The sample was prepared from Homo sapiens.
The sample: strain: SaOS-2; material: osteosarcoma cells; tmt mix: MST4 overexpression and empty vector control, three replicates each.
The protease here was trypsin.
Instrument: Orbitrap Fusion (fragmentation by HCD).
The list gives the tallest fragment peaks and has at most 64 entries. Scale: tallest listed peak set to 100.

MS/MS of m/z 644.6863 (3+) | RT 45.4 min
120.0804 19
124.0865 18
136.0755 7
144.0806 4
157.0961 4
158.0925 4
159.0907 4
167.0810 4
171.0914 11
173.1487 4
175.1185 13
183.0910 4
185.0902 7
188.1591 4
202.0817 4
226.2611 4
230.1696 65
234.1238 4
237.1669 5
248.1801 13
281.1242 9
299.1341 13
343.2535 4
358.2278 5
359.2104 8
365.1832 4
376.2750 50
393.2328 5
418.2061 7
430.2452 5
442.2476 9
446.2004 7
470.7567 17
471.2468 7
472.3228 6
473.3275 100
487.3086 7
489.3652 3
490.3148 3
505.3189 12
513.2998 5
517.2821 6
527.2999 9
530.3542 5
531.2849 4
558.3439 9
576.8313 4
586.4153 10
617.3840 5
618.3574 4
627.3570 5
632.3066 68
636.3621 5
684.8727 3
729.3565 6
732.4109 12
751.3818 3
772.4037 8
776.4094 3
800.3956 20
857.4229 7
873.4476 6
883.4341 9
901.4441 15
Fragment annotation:
y1	376.2750
y2	473.3275
y2^2	237.1669
y3	586.4153
b1	359.2104
b2	430.2452
b3	517.2821
b4	632.3066
b5	729.3565
b6	800.3956
b7	901.4441
b7-18	883.4341
a6	772.4037
a7	873.4476
int. PS-28	157.0961
int. PS-18	167.0810
int. PS	185.0902
int. SN	202.0817
int. PSN-18	281.1242
int. PSN	299.1341
int. PSNF	446.2004
immonium F	120.0804
intact tag	230.1696
Suggested sequence: [TMT6plex]-EASDPATPSNFLPK[TMT6plex], confident, 99%
PTMs: a TMT 6/10/11-plex tag on the N-terminus and a TMT 6/10/11-plex tag on K14; Calculated monoisotopic mass: 1931.0406 Da; Explained intensity: 63%; Backbone bonds with an ion: 10 of 13; Protein match: Serine/threonine-protein kinase N3 (PKN3, Q6P5Z2); Taxon: Homo sapiens; Measured neutral mass: 1931.037 Da